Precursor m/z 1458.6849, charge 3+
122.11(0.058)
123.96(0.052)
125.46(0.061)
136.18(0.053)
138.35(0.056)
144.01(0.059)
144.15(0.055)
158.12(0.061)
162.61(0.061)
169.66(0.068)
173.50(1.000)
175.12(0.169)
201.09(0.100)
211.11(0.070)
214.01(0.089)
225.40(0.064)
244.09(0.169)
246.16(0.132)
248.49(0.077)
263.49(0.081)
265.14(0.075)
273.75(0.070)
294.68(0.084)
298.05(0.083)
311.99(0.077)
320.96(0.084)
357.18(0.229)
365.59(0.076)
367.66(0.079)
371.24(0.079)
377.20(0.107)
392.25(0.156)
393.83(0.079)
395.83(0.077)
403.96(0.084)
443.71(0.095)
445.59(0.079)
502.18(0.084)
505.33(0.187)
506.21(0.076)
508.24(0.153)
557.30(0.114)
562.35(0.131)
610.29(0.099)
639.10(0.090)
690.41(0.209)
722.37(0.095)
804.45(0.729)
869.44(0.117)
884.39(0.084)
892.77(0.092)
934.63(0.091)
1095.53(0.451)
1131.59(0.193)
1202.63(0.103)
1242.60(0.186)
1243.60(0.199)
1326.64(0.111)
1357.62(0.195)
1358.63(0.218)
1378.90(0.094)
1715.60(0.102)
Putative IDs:
- [+304.2071]-SLGQNPTEAELQDMINEVDADGNGTIDFPEFLTMMAR, strong
Modified residues: a TMTpro tag on the N-terminus
Elemental formula: C180[13C]7H294N46[15N]2O66S3
Calculated mass: 4373.0462 Da
Matched intensity: 49%
Bonds covered: 16 of 36
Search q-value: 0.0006
Precursor neutral mass: 4373.033 Da
Residues the ladder does not order: P6-E8, E10-I26, P29-E30, L32-T33
Peaks accounted for: 804.45 [b5]; 1095.53 [y9]; 357.18 [int LQD]; 1358.63 [y11 isotope]; 690.41 [b4]; 1243.60 [y10 isotope]; 1357.62 [y11]; 1131.59 [b8]; 505.33 [b2]; 1242.60 [y10]; 175.12 [y1]; 244.09 [int ADG]; 392.25 [b1]; 508.24 [y4]; 246.16 [y2]; 562.35 [b3]; 869.44 [y7]; 377.20 [y3]; 1202.63 [b9]; 722.37 [y6]

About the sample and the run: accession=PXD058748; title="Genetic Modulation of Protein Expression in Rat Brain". The origin of the sample is Rattus norvegicus. Experimental condition: material: whole brain. The peptides result from digestion with trypsin. Mass spectrometer Orbitrap Fusion, fragmentation HCD.